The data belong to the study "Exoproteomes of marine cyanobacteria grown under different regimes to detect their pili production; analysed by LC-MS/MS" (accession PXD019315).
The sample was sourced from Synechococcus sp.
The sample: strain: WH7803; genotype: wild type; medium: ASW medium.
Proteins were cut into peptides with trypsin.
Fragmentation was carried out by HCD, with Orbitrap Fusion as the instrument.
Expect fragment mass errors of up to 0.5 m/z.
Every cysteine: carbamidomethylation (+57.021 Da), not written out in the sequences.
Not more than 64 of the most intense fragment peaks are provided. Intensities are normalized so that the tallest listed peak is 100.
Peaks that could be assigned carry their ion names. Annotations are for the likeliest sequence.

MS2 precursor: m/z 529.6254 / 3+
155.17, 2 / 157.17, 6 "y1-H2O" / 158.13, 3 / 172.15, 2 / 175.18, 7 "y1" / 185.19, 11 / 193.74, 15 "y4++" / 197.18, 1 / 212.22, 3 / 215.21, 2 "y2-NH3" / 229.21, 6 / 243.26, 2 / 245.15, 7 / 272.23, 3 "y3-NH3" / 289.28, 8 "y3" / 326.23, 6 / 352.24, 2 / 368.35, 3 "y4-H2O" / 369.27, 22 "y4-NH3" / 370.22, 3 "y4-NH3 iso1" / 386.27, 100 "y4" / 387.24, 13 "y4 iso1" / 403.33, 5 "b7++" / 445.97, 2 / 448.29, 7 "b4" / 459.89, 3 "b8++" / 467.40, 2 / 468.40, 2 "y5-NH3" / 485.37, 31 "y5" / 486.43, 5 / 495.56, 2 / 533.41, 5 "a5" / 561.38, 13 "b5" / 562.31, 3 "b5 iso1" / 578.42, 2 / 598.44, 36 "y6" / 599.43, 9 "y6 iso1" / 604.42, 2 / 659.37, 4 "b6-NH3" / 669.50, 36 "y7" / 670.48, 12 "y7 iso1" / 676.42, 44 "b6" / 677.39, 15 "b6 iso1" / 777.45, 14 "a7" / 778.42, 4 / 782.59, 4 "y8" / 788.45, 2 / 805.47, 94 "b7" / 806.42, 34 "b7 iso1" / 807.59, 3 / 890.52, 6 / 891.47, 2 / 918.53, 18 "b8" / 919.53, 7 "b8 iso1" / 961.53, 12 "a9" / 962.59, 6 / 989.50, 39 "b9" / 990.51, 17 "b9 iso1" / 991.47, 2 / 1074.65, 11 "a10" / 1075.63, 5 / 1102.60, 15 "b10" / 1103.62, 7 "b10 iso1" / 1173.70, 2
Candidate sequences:
1) RAYGIDEIALVPGGR (very high)
Mods: none | Elemental formula: C70H115N21O21 | Theoretical neutral mass: 1585.8576 Da | Share of listed intensity explained: 88% | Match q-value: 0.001 | Measured neutral mass: 1585.854 Da